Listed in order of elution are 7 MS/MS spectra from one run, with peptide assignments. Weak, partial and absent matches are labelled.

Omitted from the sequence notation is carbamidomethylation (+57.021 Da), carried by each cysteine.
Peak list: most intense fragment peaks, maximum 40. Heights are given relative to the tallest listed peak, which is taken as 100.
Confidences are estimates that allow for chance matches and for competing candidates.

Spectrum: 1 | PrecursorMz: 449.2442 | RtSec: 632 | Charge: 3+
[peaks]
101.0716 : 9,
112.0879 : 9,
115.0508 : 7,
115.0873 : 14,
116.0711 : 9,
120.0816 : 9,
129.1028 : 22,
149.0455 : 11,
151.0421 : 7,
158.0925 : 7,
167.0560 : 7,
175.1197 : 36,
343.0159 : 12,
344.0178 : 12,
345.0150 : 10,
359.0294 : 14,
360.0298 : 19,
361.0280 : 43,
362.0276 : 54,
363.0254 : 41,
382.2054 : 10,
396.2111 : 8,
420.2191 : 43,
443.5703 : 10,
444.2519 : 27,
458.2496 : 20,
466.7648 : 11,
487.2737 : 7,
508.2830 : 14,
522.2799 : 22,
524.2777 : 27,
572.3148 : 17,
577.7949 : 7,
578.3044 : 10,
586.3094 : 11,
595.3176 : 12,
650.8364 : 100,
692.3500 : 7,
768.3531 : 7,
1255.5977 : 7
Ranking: not identified

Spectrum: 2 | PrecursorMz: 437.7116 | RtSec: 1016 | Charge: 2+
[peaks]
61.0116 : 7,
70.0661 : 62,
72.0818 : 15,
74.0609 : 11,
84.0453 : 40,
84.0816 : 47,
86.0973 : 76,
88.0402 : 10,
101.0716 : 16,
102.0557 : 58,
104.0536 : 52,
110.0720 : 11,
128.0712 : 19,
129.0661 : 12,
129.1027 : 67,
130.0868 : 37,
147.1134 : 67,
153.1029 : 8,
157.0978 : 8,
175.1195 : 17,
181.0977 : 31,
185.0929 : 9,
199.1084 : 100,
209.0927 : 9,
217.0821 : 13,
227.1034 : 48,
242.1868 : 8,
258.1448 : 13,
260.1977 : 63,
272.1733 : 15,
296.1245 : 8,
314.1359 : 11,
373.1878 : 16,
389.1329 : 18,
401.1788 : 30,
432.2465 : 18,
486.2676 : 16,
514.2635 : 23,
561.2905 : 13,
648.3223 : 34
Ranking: unassigned

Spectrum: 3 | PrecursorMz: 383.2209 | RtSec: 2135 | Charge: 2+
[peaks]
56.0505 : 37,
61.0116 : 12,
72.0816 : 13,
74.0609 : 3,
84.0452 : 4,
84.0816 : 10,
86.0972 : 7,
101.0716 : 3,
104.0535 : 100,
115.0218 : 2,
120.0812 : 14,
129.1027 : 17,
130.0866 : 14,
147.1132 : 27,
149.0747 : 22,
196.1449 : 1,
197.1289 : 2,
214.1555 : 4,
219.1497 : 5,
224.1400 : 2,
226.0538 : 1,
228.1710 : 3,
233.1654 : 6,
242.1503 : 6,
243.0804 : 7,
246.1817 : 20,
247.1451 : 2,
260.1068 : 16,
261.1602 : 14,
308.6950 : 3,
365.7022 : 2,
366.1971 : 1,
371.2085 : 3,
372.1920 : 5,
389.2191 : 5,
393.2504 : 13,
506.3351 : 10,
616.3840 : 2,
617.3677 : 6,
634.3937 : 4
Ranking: none found

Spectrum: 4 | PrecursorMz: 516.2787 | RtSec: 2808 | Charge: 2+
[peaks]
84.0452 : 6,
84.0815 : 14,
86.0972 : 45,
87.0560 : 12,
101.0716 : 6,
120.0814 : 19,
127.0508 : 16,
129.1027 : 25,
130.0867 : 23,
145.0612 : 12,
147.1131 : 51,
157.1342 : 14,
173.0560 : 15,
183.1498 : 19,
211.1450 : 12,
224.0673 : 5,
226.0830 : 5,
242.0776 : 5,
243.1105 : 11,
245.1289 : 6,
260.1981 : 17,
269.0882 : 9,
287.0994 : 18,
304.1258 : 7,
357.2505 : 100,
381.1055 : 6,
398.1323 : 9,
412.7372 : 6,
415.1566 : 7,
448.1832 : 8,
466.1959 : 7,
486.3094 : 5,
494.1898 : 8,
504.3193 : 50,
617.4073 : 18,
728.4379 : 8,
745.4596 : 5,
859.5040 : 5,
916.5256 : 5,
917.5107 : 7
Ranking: unassigned

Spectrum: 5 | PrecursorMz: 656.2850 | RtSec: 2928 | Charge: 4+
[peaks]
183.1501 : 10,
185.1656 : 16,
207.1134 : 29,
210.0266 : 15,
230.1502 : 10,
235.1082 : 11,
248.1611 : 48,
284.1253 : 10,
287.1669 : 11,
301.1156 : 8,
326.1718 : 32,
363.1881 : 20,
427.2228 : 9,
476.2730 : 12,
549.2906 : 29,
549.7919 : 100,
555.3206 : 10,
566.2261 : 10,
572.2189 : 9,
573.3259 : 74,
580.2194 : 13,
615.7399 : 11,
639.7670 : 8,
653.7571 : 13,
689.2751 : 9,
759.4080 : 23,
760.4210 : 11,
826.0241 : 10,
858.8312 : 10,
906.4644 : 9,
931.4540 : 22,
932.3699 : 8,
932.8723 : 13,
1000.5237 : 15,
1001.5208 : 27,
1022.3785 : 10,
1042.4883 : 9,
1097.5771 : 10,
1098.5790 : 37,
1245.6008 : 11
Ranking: none found

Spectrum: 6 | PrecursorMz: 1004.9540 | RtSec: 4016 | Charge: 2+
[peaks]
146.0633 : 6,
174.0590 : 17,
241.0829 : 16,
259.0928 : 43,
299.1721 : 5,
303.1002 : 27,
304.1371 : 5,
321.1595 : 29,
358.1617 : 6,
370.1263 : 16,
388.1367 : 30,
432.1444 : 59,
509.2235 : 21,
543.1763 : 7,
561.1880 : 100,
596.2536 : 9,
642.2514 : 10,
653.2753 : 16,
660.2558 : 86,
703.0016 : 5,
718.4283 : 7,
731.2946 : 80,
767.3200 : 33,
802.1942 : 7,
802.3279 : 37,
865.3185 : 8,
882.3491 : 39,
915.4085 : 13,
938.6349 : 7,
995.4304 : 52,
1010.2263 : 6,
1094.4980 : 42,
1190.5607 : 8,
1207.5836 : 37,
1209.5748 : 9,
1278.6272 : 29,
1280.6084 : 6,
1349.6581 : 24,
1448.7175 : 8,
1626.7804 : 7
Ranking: unassigned

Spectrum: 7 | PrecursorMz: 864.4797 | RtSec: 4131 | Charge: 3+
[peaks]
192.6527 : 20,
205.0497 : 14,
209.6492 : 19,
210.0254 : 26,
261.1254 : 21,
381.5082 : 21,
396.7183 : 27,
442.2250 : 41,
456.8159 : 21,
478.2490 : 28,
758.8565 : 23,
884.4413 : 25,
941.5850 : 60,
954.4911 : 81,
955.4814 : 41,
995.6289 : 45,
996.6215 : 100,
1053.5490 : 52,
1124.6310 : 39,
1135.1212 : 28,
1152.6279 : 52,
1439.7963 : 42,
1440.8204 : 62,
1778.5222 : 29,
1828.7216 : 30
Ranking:
- REPIGVCAAVVPWNTPLLITAWK: 0.60
Fragment ions: 941.5850 (y8), 1439.7963 (y12), 442.2250 (b8^2+), 954.4911 (b9), 1053.5490 (b10), 1152.6279 (b11), 1124.6310 (a11)

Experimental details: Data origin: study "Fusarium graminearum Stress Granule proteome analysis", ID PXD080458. Organism: Fusarium graminearum. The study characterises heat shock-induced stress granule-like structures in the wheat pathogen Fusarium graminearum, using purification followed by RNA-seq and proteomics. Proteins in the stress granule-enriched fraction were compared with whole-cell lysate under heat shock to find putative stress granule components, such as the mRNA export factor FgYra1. Sample conditions: extract: stress granule-enriched fraction. Enzyme: trypsin. Source instrument: Q Exactive.